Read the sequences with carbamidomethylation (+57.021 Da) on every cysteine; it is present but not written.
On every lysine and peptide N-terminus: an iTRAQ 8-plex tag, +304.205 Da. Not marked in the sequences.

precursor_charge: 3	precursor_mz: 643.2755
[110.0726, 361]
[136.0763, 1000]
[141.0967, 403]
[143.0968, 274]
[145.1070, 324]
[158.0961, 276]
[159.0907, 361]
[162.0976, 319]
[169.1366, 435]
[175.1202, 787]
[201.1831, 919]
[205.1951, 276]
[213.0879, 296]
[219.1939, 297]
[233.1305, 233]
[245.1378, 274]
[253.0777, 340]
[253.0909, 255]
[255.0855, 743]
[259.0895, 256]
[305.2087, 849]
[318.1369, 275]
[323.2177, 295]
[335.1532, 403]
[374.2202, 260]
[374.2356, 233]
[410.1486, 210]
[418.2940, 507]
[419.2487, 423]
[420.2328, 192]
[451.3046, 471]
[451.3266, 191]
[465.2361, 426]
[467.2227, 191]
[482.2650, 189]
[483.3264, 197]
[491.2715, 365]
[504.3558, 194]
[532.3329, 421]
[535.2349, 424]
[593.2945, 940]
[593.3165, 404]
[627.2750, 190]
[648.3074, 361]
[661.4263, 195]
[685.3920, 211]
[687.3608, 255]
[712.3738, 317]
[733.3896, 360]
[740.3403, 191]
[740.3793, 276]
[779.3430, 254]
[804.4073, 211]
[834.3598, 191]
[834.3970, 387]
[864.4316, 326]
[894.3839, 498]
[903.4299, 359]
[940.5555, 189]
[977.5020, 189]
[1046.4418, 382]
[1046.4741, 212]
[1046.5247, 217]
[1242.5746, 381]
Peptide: CQFYMDMLAECR
Estimated probability: 99%
Modified residues: only the fixed ones | Mass error: -18.5 ppm | Share of listed intensity explained: 27% | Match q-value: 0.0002 | Observed mass: 1926.805 Da
Explained peaks: 136.0763 is Imm-Y | 593.2945 is b2 | 175.1202 is y1 | 894.3839 is y7 | 465.2361 is b1 | 535.2349 is y4 | 335.1532 is y2 | 648.3074 is y5 | 903.4299 is b4 | 712.3738 is a3 | 740.3793 is b3 | 779.3430 is y6

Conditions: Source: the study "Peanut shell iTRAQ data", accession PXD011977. The origin of the sample is Arachis hypogaea. Sample conditions: run type: fraction series; material: shell; extract: high-pH reversed-phase peptide fraction; itraq channels: mixed treatment conditions. Proteins were subjected to digestion with trypsin. Acquired on TripleTOF 5600.